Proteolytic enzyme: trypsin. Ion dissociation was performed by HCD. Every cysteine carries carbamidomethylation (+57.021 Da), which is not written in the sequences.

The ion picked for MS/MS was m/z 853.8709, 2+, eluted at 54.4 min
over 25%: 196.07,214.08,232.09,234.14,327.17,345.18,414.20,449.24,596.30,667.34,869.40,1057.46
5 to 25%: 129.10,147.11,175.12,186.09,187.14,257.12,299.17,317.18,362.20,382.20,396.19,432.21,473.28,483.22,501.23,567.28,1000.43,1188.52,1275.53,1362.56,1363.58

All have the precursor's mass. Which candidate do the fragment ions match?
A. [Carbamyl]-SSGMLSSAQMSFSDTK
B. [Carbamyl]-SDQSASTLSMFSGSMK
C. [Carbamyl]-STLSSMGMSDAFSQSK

C, [Carbamyl]-STLSSMGMSDAFSQSK. Counting the matched b and y ions gives 2 for A, 1 for B and 14 for C.

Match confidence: confident, 99%
Fragment ions: 129.10 (y1-H2O); 147.11 (y1); 214.08 (b2-H2O); 232.09 (b2); 234.14 (y2); 317.18 (a3); 327.17 (b3-H2O); 345.18 (b3); 362.20 (y3); 414.20 (b4-H2O); 432.21 (b4); 449.24 (y4); 501.23 (b5-H2O); 596.30 (y5); 667.34 (y6); 869.40 (y8); 1000.43 (y9); 1057.46 (y10); 1275.53 (y12); 1362.56 (y13)